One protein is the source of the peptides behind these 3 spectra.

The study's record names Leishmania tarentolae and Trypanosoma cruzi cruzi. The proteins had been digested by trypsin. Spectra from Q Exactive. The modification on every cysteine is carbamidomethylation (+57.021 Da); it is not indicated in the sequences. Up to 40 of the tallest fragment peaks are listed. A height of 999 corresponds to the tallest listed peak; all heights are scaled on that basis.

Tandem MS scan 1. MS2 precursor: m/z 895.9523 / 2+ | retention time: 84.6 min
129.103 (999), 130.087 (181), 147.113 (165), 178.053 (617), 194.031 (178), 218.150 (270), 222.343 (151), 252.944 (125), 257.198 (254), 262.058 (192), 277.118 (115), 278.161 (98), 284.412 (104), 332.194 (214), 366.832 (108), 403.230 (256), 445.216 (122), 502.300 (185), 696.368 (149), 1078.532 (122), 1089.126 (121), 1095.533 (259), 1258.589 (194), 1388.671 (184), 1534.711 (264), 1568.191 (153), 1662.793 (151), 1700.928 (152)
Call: KKFEYSYEDVVANAK
Probability: 0.99
Other contenders: -
Matched peaks:
129.10,y1-H2O
130.09,y1-NH3
147.11,y1
218.15,y2
257.20,b2
277.12,FE internal
332.19,y3
403.23,y4
502.30,y5
696.37,b5
1095.53,y10
1258.59,y11
1388.67,b11
1534.71,y13
1662.79,y14

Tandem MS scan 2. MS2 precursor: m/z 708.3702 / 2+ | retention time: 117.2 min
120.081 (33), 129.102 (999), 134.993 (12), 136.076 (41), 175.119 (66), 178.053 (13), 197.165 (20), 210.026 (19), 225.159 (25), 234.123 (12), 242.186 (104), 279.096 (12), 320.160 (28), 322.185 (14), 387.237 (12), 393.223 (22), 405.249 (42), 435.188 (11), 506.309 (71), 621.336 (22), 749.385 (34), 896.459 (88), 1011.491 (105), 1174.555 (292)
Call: LKYDFQDLAFR
Probability: 0.99
Other contenders: -
Matched peaks:
120.08,immonium F
136.08,immonium Y
175.12,y1
225.16,b2-NH3
242.19,b2
279.10,YD internal
322.19,y2
387.24,b3-H2O
393.22,y3
405.25,b3
506.31,y4
621.34,y5
749.39,y6
896.46,y7
1011.49,y8
1174.56,y9

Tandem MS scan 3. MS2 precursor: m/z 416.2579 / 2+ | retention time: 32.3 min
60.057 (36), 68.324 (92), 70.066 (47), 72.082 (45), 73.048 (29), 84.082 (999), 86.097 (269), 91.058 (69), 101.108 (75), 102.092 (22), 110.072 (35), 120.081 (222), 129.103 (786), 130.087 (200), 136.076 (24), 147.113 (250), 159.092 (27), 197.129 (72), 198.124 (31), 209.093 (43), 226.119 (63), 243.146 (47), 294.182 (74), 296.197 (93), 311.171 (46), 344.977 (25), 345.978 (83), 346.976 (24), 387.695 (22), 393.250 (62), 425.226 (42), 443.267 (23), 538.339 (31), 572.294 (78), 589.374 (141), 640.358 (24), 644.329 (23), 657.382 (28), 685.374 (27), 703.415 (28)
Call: KNPVVFK
Probability: 0.99
Other contenders: -
Matched peaks:
70.07,immonium P
72.08,immonium V
84.08,immonium K-NH3
101.11,a1
120.08,immonium F
129.10,y1-H2O
130.09,y1-NH3
147.11,y1
226.12,b2-NH3
243.15,b2
294.18,y2
296.20,PVV internal
311.17,NPV internal
393.25,y3
443.27,PVVF internal
538.34,b5
589.37,y5
703.42,y6

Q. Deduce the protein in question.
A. Uncharacterized protein (LtaPh_3307201, A0A640KRR6, Leishmania tarentolae).

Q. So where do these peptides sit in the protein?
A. KNPVVFK (10-16), LKYDFQDLAFR (123-133), KKFEYSYEDVVANAK (134-148).

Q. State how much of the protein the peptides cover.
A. Sequence coverage: 33/152 residues, 22%.